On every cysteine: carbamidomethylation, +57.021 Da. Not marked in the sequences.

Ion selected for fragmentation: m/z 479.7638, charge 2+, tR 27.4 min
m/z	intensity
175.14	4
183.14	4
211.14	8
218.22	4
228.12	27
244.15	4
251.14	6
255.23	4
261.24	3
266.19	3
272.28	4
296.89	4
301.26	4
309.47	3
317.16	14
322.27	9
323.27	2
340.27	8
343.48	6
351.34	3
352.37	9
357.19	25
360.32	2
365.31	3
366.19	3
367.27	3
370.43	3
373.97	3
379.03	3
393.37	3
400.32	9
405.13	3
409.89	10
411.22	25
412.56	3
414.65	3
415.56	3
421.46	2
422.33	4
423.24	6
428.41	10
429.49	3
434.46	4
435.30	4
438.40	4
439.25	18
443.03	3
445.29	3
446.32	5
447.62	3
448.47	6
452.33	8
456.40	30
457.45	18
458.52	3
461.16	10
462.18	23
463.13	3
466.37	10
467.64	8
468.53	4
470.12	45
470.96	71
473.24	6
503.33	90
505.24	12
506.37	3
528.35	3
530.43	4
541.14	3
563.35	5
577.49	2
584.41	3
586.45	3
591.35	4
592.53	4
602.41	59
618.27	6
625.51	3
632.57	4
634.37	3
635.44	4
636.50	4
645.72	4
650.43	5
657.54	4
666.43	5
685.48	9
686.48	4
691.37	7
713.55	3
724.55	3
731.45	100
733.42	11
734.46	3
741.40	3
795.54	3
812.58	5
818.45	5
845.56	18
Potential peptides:
* LNEVGEVAK 99%
Chemical formula: C41H71N11O15 | Mass error: -0.1 ppm | Matched intensity: 50% | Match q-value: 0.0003 | Source protein: Chemotaxis protein CheA (cheA, P29072) | Protein's organism: Bacillus subtilis | Precursor neutral mass: 957.513 Da
Fragment matches: y2 (218.22); y3 (317.16); y4 (446.32); y5 (503.33); y6 (602.41); y7 (731.45); y8 (845.56); b2 (228.12); b3 (357.19); b4 (456.40); b7 (741.40); y6-H2O (584.41); b2-NH3 (211.14); b3-NH3 (340.27); b4-NH3 (439.25); p-H2O++ (470.96)

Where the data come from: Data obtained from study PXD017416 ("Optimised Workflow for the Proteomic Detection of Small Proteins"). Material from Bacillus subtilis subsp. subtilis str. 168 was analysed. The sample: strain: 168 trp+; material: cells; extract: trypsin digest; method: LTQ Orbitrap Elite, CID. The sample was digested using trypsin. The spectra were recorded with CID fragmentation. The fragment scans are low resolution (about ±0.5 m/z).